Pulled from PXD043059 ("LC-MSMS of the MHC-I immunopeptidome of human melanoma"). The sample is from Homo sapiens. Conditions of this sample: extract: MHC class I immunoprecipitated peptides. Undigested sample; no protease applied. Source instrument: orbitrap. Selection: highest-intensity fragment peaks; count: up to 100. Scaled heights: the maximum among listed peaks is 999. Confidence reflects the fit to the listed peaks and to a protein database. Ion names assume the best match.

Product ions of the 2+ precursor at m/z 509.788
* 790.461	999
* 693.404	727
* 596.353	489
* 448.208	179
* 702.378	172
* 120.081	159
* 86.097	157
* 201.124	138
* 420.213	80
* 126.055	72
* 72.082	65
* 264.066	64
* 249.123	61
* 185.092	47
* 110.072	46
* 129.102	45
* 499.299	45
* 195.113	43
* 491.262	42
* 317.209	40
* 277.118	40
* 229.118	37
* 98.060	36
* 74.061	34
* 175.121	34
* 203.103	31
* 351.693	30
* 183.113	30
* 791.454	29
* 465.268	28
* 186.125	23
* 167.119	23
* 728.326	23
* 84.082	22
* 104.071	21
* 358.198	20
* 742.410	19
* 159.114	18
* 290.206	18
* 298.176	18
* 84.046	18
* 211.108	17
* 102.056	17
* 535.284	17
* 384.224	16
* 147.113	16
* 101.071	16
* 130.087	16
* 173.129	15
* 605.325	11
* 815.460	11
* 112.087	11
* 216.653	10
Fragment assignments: 175.121: y1 +R, 499.299: y4 +PNL, 596.353: y5 +P, 693.404: y6 +P, 790.461: y7 +P, 229.118: b2 +EV, 211.108: b2-H2O, 102.056: a1, 201.124: a2, 298.176: a3, 167.119: internal PP-CO, 195.113: internal PP, 72.082: V immonium, 84.046: E-H2O immonium, 86.097: L/I immonium, 112.087: R-NH3 immonium
Best match: EVPPPPNLR
Certainty: 99%
Modifications: none; Molecular formula: C46H75N13O13; Matched intensity: 65%; Backbone bonds with an ion: 5 of 8; Source protein: Interleukin enhancer-binding factor 3 (ILF3, Q12906); Position in protein: 632-640; Organism: Homo sapiens